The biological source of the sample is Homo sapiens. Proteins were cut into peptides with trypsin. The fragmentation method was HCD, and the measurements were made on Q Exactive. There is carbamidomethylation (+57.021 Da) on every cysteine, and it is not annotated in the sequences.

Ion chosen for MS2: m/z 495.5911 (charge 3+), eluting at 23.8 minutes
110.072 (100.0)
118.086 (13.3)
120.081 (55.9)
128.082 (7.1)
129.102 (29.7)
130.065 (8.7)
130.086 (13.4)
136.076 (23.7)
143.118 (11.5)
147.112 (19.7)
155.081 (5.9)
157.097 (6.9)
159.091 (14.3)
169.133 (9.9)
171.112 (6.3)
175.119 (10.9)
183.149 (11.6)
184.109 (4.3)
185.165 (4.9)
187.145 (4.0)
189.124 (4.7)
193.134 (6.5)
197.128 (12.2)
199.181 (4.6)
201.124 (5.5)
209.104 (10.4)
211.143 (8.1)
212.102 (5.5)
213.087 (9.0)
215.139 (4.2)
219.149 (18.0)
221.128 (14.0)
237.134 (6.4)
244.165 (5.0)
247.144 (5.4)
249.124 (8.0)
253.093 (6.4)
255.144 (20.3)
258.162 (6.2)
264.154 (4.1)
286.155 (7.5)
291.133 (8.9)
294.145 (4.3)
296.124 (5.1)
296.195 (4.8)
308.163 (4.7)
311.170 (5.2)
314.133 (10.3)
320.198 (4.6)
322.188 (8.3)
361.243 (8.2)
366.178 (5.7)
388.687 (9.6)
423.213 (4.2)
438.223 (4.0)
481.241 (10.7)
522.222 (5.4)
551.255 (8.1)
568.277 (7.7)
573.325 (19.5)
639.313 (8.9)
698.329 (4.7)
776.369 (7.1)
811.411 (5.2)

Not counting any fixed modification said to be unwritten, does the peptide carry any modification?
None.

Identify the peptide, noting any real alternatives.
NPLVWVHASPEHV (confident, 99%)

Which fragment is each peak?
110.072 Imm-H, 118.086 y1, 159.091 Imm-W, 184.109 a2, 212.102 b2, 237.134 y2-H2O, 255.144 y2, 296.124 int SPE-H2O, 308.163 b3-NH3, 314.133 int SPE, 366.178 y3-H2O, 388.687 y7++, 423.213 int WVH, 438.223 y8++, 481.241 y4, 568.277 y5, 639.313 y6, 776.369 y7

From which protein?
Inter-alpha-trypsin inhibitor heavy chain H4 (ITIH4, Q14624), residues 789 to 801.

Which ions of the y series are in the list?
y1, y2, y4, y5, y6, y7 and y8.

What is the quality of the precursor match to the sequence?
The deviation from the calculated m/z of 495.5930 is -3.9 ppm.